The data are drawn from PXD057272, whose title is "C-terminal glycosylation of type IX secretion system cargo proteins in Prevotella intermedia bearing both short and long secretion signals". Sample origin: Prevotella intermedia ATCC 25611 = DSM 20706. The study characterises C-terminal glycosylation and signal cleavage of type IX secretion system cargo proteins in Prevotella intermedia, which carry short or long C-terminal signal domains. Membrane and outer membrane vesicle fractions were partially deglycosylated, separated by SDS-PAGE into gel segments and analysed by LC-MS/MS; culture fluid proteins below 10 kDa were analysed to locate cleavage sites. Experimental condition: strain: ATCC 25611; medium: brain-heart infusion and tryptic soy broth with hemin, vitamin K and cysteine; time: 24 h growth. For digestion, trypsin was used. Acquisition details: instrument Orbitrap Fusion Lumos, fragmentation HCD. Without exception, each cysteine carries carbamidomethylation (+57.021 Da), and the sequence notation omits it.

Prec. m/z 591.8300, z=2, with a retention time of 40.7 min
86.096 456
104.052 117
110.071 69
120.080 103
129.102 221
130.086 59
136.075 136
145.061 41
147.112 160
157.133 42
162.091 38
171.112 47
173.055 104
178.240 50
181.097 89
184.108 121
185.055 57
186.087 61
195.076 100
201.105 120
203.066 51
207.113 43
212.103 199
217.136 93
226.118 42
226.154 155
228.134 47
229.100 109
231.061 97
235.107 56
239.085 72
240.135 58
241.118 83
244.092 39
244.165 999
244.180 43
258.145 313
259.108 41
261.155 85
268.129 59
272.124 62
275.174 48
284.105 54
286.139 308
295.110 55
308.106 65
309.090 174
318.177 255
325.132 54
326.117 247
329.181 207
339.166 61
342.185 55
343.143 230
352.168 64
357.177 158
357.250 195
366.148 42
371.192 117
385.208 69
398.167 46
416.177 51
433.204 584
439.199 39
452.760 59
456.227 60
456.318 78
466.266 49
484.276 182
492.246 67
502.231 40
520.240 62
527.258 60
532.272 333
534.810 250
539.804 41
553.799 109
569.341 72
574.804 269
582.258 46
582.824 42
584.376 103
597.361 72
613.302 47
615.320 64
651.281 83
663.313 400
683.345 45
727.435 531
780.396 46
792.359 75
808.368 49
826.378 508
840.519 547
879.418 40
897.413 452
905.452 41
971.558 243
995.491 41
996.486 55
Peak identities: 147.112 = y1 | 244.165 = y2 | 357.250 = y3 | 456.318 = y4 | 584.376 = y5 | 727.435 = y6 | 840.519 = y7 | 971.558 = y8 | 534.810 = y9++ | 212.103 = b2 | 343.143 = b3 | 456.227 = b4 | 129.102 = y1-H2O | 130.086 = y1-NH3 | 226.154 = y2-H2O | 195.076 = b2-NH3 | 325.132 = b3-H2O | 326.117 = b3-NH3 | 439.199 = b4-NH3 | 582.258 = b5-NH3 | 184.108 = a2 | 582.824 = parent-H2O++ | 342.185 = internal PMI | 371.192 = internal E[+14.0157]QV | 385.208 = internal IE[+14.0157]Q | 484.276 = internal IE[+14.0157]QV | 613.302 = internal PMIE[+14.0157]Q | 86.096 = immonium L/I | 104.052 = immonium M
Best hit: NPMIE[+14.0157]QVLPK
Match probability: 90%
Lower-ranked matches: none close
Precursor mass error: -2.0 ppm
Bond coverage: 9 of 9
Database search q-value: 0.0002
Residues whose order the peaks leave open: none